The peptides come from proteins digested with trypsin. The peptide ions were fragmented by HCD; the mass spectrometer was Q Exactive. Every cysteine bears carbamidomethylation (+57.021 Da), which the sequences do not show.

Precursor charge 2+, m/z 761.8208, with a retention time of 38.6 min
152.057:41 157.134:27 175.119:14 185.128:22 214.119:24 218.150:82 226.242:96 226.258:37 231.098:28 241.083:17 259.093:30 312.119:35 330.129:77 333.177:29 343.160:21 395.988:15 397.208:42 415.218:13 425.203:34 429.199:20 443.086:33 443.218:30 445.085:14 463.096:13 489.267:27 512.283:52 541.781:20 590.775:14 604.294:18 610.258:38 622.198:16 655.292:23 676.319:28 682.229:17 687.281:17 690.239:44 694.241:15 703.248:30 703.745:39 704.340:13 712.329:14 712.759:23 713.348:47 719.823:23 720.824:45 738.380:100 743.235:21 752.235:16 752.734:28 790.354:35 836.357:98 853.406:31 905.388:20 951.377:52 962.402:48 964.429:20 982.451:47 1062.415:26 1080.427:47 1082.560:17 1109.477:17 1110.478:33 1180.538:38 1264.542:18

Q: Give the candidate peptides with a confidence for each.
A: EEAIEDPEPS[+79.9663]QAK
Match confidence: confident, 99%

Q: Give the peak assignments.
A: 157.134 = AI-CO internal | 185.128 = AI internal | 218.150 = y2 | 231.098 = a2 | 241.083 = b2-H2O | 259.093 = b2 | 312.119 = b3-H2O | 330.129 = b3 | 415.218 = a4 | 425.203 = b4-H2O | 429.199 = AIED internal | 443.218 = b4 | 512.283 = y5-H3PO4 | 610.258 = y5 | 687.281 = b6 | 738.380 = y7-H3PO4 | 836.357 = y7 | 853.406 = y8-H3PO4 | 951.377 = y8 | 982.451 = y9-H3PO4 | 1062.415 = y9-H2O | 1080.427 = y9 | 1264.542 = y11

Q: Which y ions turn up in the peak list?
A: y2, y5, y7, y8, y9 and y11.

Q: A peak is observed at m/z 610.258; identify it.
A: The peak at m/z 610.258 is y5: the last 5 residues (PSQAK), charge 1+.

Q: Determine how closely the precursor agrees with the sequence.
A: Compared with the calculated m/z (761.8191), the error amounts to +2.3 ppm.

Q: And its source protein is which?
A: DUF7081 domain-containing protein (At3g22520, A0A5S9XF08), residues 68 to 80; it is shared, with other genes numbering 3.